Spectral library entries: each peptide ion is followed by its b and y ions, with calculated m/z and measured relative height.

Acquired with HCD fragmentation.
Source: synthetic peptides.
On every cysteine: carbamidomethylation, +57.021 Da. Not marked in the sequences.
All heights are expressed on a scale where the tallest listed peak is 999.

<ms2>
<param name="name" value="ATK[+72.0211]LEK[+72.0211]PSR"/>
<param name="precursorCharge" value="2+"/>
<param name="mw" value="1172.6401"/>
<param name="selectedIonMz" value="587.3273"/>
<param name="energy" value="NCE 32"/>
<masses>173.092 175.119 262.151 359.204 373.208 486.292 501.285 551.809 559.320 615.335 688.362 801.446 815.451 912.504 1001.563</masses>
<heights>166 281 79 726 241 52 205 37 354 29 819 999 4 7 201</heights>
<ann>"b2" "y1" "y2" "y3" "b3" "b4" "y7++" "y8++" "y4" "b5" "y5" "y6" "b6" "b7" "y7"</ann>
</ms2>

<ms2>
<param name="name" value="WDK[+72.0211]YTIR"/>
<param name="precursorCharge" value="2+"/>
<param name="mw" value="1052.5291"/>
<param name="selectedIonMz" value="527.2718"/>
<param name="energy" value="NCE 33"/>
<masses>175.119 288.203 302.114 376.719 389.251 434.232 502.230 552.314 752.430 867.457</masses>
<heights>514 134 54 26 251 22 59 496 619 999</heights>
<ann>"y1" "y2" "b2" "y5++" "y3" "y6++" "b3" "y4" "y5" "y6"</ann>
</ms2>

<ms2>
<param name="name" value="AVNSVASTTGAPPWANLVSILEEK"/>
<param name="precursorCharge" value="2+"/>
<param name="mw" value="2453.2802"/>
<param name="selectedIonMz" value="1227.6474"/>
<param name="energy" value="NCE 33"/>
<masses>147.113 171.113 276.155 285.156 372.188 405.198 471.256 518.282 542.293 629.325 631.366 718.398 748.411 817.467 888.442 930.551 959.479 1044.594 1115.631 1301.710 1398.763 1495.816 1566.853 1623.874 1724.922 1825.969 1913.001 1984.039</masses>
<heights>32 61 61 80 179 37 67 120 48 25 22 219 86 89 17 38 19 88 70 48 96 999 55 95 50 33 31 24</heights>
<ann>"y1" "b2" "y2" "b3" "b4" "y3" "b5" "y4" "b6" "b7" "y5" "y6" "y13++" "y7" "b10" "y8" "b11" "y9" "y10" "y11" "y12" "y13" "y14" "y15" "y16" "y17" "y18" "y19"</ann>
</ms2>

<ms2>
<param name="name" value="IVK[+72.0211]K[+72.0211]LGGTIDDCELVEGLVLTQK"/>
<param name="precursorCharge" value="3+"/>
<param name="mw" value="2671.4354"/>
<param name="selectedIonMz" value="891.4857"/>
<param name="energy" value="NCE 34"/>
<masses>147.113 213.160 275.171 376.219 413.276 471.287 489.303 527.829 550.340 585.342 588.372 613.392 701.456 726.476 758.477 783.497 840.519 887.520 941.567 986.588 1054.651 1099.672 1169.678 1228.715 1284.705</masses>
<heights>195 158 218 788 509 188 684 40 43 35 405 461 107 636 736 158 130 999 216 688 97 280 74 110 140</heights>
<ann>"y1" "b2" "y2" "y3" "b3" "b8++" "y4" "b9++" "y10++" "b10++" "y5" "b4" "y6" "b5" "y7" "b6" "b7" "y8" "b8" "y9" "b9" "y10" "b10" "y11" "b11"</ann>
</ms2>

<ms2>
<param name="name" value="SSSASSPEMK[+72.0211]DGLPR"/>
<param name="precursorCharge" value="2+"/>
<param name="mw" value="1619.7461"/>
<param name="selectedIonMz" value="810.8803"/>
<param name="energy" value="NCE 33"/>
<masses>175.071 175.119 272.172 442.277 557.304 604.257 757.420 888.461 1114.556 1288.620</masses>
<heights>182 999 542 647 161 135 191 261 811 186</heights>
<ann>"b2" "y1" "y2" "y4" "y5" "b7" "y6" "y7" "y9" "y11"</ann>
</ms2>

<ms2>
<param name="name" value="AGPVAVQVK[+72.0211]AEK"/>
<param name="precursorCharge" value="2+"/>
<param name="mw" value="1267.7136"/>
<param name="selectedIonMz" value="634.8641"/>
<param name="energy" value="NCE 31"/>
<masses>129.066 147.113 226.119 276.155 325.187 347.193 396.224 461.771 495.293 522.308 547.309 570.835 599.346 623.351 646.377 722.420 774.436 873.504 922.536 944.541 1043.609 1197.684</masses>
<heights>99 382 392 66 202 228 227 15 128 58 211 253 98 25 72 42 350 526 33 999 159 5</heights>
<ann>"b2" "y1" "b3" "y2" "b4" "y3" "b5" "b9++" "b6" "y9++" "y4" "y10++" "y11++" "b7" "y5" "b8" "y6" "y7" "b9" "y8" "y9" "y11"</ann>
</ms2>

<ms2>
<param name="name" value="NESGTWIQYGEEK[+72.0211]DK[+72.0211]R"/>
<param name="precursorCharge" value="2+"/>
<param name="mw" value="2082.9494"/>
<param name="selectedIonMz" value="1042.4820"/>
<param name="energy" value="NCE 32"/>
<masses>175.119 244.093 331.125 375.235 388.146 489.194 490.262 648.807 675.273 690.378 705.349 788.357 819.421 948.463 985.461 1005.485 1079.479 1168.548 1265.543 1296.607 1394.586 1409.691 1595.770 1696.818 1753.839</masses>
<heights>266 395 126 301 33 104 93 57 86 78 24 102 214 57 79 791 17 548 12 999 18 420 148 37 25</heights>
<ann>"y1" "b2" "b3" "y2" "b4" "b5" "y3" "y9++" "b6" "y4" "y10++" "b7" "y5" "y6" "y15++" "y7" "b9" "y8" "b11" "y9" "b12" "y10" "y11" "y12" "y13"</ann>
</ms2>

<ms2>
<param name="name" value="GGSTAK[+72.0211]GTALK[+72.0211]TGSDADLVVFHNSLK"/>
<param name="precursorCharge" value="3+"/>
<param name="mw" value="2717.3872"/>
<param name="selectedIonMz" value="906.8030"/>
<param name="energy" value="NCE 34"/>
<masses>115.050 147.113 202.082 260.197 303.130 347.229 373.203 374.167 402.198 422.737 461.272 472.272 528.814 574.283 598.331 631.305 722.875 732.352 745.399 751.386 801.910 803.389 844.468 901.968 916.473 943.536 958.510 1044.552 1056.620 1073.063 1116.589 1171.647 1173.121 1242.684 1357.711 1444.743 1501.765 1602.812 1802.928</masses>
<heights>24 204 112 51 53 125 86 208 55 39 342 48 43 101 639 45 37 43 848 29 83 71 999 180 70 495 73 55 305 185 49 324 78 304 226 151 562 725 136</heights>
<ann>"b2" "y1" "b3" "y2" "b4" "y3" "y6++" "b5" "b9++" "y7++" "y4" "y8++" "y9++" "b6" "y5" "b7" "y13++" "b8" "y6" "y14++" "y15++" "b9" "y7" "y16++" "b10" "y8" "y17++" "y19++" "y9" "y20++" "b11" "y10" "y21++" "y11" "y12" "y13" "y14" "y15" "y16"</ann>
</ms2>

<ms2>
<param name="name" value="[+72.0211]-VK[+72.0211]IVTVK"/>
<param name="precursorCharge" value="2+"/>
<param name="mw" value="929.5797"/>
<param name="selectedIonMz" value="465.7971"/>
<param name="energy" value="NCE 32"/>
<masses>147.113 172.097 223.652 246.181 347.229 372.213 380.252 392.744 446.297 485.297 559.381 584.365 685.413 759.497</masses>
<heights>424 212 1 150 557 609 403 1 409 127 999 30 9 680</heights>
<ann>"y1" "b1" "y4++" "y2" "y3" "b2" "y6++" "b6++" "y4" "b3" "y5" "b4" "b5" "y6"</ann>
</ms2>

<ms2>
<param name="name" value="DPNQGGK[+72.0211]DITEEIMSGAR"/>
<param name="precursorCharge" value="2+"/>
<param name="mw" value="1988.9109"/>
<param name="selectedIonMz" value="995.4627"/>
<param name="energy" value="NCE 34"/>
<masses>175.119 213.087 246.156 303.178 327.130 390.210 455.188 512.210 521.250 569.231 634.334 763.377 769.348 884.374 892.419 993.467 997.458 1098.506 1106.551 1221.578 1421.694 1478.716 1535.737 1663.796 1777.839</masses>
<heights>350 194 39 151 173 326 197 102 362 82 302 281 122 63 320 856 59 97 651 769 193 541 999 150 62</heights>
<ann>"y1" "b2" "y2" "y3" "b3" "y4" "b4" "b5" "y5" "b6" "y6" "y7" "b7" "b8" "y8" "y9" "b9" "b10" "y10" "y11" "y12" "y13" "y14" "y15" "y16"</ann>
</ms2>